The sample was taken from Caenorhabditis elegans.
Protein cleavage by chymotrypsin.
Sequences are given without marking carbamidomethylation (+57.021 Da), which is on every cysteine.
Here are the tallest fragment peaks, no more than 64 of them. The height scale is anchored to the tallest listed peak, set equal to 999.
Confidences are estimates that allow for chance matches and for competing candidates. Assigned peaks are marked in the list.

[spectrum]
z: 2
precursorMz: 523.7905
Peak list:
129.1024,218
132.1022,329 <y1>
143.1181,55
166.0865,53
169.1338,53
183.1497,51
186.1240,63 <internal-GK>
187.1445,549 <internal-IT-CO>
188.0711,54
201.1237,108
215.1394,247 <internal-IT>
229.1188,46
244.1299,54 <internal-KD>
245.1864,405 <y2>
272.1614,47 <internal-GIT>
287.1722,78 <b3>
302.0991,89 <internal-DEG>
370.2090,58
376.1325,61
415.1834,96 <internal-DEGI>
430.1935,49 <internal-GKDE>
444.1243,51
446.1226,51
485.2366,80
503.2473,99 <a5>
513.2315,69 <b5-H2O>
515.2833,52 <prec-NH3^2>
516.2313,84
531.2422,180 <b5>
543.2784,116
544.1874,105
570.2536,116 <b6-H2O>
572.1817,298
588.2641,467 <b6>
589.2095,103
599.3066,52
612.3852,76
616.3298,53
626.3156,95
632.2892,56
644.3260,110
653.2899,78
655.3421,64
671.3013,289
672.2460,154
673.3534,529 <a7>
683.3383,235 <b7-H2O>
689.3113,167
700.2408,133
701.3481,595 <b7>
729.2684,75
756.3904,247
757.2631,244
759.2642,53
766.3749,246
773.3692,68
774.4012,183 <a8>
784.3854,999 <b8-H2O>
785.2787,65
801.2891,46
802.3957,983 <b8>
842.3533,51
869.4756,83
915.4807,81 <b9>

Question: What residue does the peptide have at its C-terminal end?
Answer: Leucine or isoleucine [L/I].

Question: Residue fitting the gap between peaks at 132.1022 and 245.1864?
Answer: Between the peaks lies a gap of 113.0842, matching leucine or isoleucine (L/I), for which the residue mass is 113.0841.

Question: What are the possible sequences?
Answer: TGKDEGITIL
Match probability: 99%

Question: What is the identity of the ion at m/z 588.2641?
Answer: The signal at m/z 588.2641 is annotated b6: the first 6 residues (TGKDEG), charge 1+.

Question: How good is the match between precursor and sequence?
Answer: Theory gives m/z 523.7900; the error is then +0.9 ppm.

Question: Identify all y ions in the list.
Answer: y1 and y2.

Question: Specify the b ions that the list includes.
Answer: b3, b5, b6, b7, b8 and b9.